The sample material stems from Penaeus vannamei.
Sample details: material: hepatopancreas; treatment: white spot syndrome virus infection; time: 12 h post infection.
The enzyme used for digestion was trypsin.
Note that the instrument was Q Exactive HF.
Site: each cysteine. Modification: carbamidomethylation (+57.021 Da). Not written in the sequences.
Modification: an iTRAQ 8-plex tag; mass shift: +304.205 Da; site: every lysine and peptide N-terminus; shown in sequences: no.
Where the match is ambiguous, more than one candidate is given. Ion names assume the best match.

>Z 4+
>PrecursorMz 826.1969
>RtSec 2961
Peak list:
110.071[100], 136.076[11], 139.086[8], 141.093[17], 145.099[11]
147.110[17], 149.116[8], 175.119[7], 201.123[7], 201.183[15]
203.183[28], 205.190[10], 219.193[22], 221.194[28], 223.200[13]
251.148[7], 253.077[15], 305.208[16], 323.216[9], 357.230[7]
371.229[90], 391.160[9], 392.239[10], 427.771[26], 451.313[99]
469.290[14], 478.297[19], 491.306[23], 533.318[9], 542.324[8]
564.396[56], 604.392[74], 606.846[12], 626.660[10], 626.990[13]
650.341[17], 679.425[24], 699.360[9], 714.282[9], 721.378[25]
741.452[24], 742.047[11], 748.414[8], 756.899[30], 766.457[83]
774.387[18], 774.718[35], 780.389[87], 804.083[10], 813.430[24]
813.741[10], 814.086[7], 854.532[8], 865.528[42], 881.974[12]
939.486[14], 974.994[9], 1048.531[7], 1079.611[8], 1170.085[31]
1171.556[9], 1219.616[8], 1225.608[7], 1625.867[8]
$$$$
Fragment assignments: 110.071 [immonium H], 251.148 [internal LH], 305.208 [cleaved tag], 371.229 [b4^2], 391.160 [internal FQD], 392.239 [b1], 427.771 [b5^2], 451.313 [y1], 469.290 [b6-H2O^2], 478.297 [b6^2], 491.306 [b2], 533.318 [b7-H2O^2], 542.324 [b7^2], 564.396 [y2], 604.392 [b3], 606.846 [b8^2], 679.425 [y3], 721.378 [b10^2], 741.452 [b4], 756.899 [b11^2], 766.457 [y4], 813.430 [b12^2], 854.532 [b5], 865.528 [y5], 881.974 [b13^2], 1079.611 [y7], 1625.867 [b12]
Potential peptides:
1) SVLHLTQENDALHNAFQDVVSDIK	99%
Chemical formula: C131[13C]14H233N39[15N]2O46
Calculated mass: 3300.7564 Da
Precursor mass error: +0.6 ppm
Explained intensity: 60%
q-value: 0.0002
Neutral mass: 3300.758 Da